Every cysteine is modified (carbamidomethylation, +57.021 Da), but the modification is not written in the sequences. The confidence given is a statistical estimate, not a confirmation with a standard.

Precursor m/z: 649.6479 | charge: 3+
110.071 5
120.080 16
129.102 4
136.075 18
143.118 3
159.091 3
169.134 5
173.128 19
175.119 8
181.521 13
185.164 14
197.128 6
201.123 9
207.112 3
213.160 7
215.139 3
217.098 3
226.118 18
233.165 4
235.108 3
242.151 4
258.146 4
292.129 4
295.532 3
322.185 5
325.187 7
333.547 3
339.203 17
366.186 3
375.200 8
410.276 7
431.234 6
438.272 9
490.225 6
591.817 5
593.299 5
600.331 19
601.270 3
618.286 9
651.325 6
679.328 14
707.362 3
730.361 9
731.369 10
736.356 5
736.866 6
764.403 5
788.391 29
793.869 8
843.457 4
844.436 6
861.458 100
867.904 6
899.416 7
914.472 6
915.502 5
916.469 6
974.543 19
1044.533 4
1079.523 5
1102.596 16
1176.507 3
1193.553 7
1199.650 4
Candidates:
#1 SLGYAYVNYQGIQDAER (near certain)
Modifications: none
Theoretical neutral mass: 1945.9170 Da
Error: +2.5 ppm
Bond coverage: 10 of 16
From protein: Polyadenylate-binding protein (TGME49_224850, S8GEW7)
Protein positions: 123-139
Species: Toxoplasma gondii
Order taken from the database: S1-L2, Y4-V7, Y9-Q10, A15-E16
Ions assigned:
110.071 5 n/a
120.080 16 n/a
129.102 4 n/a
136.075 18 Y immonium
143.118 3 n/a
159.091 3 n/a
169.134 5 n/a
173.128 19 a2
175.119 8 y1
181.521 13 n/a
185.164 14 n/a
197.128 6 n/a
201.123 9 b2
207.112 3 n/a
213.160 7 n/a
215.139 3 n/a
217.098 3 n/a
226.118 18 n/a
233.165 4 n/a
235.108 3 n/a
242.151 4 n/a
258.146 4 b3
292.129 4 int GYA
295.532 3 n/a
322.185 5 n/a
325.187 7 n/a
333.547 3 n/a
339.203 17 n/a
366.186 3 y6^2
375.200 8 y3
410.276 7 n/a
431.234 6 n/a
438.272 9 n/a
490.225 6 y4
591.817 5 n/a
593.299 5 n/a
600.331 19 n/a
601.270 3 n/a
618.286 9 y5
651.325 6 n/a
679.328 14 n/a
707.362 3 n/a
730.361 9 n/a
731.369 10 y6
736.356 5 b7-H2O
736.866 6 n/a
764.403 5 n/a
788.391 29 y7
793.869 8 n/a
843.457 4 n/a
844.436 6 n/a
861.458 100 n/a
867.904 6 n/a
899.416 7 y8-NH3
914.472 6 n/a
915.502 5 n/a
916.469 6 n/a
974.543 19 n/a
1044.533 4 n/a
1079.523 5 y9
1102.596 16 n/a
1176.507 3 n/a
1193.553 7 y10
1199.650 4 n/a

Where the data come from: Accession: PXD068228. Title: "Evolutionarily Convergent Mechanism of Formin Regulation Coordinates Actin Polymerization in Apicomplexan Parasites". Sample source (organism): Toxoplasma gondii ME49. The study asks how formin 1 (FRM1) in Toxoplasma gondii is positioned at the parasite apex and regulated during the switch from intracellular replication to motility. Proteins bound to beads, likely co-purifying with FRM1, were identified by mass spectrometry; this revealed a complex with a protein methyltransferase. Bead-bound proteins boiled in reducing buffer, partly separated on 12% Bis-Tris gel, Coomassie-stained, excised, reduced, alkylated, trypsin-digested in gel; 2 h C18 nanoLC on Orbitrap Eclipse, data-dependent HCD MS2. Sample details: strain: ME49; extract: in-gel tryptic digest. Protease: trypsin. The peptides were measured on Orbitrap Eclipse.